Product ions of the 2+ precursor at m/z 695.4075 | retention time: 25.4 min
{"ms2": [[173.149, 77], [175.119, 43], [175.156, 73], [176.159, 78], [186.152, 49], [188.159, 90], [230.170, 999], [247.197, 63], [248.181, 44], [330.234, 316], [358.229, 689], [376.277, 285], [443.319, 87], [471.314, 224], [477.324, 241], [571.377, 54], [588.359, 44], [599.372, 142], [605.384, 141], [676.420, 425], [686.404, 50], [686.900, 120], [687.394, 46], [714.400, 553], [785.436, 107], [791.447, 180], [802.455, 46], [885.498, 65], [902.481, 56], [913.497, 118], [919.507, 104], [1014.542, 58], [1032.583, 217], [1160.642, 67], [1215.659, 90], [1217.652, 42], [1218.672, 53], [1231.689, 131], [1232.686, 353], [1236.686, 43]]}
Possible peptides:
* (+229.16)-QLQDAQTK(+229.16) (very strong)
Modified residues: a TMT 6/10/11-plex tag on the N-terminus and a TMT 6/10/11-plex tag on K8
Formula: C54[13C]8H106N14[15N]2O19
Matched intensity: 79%
Bond coverage: 7 of 7
Protein: Kinesin-like protein KIF15 (Kif15, Q6P9L6)
Location: 785-792
Organism: Mus musculus
Order not fixed by the main ion series: none
Assigned peaks:
intact tag 230.170
b1 358.229
b4 714.400
y4 676.420
a1 330.234
y1 376.277
y2 477.324
b2 471.314
y7 1032.583
y5 791.447
b3 599.372
y3 605.384
p-NH3++ 686.900
b6 913.497
b5 785.436
y6 919.507
a2 443.319
a6 885.498
b7 1014.542
y6-NH3 902.481
a3 571.377
p-H2O++ 686.404
y3-NH3 588.359

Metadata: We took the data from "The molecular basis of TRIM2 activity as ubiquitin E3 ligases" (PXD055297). The study covers Homo sapiens and Mus musculus. Lysis, reduction/alkylation, SP3 trypsin digestion, TMT isobaric labelling, pooling, offline high pH reversed-phase fractionation; nanoLC C18 with DDA on Orbitrap Fusion Lumos, positive mode. The sample: method: TMT isobaric labelling, high pH reversed-phase fractionation, nanoLC-MS/MS DDA; fraction: fraction 10. Proteins were cut into peptides with trypsin. Fragmentation used: HCD.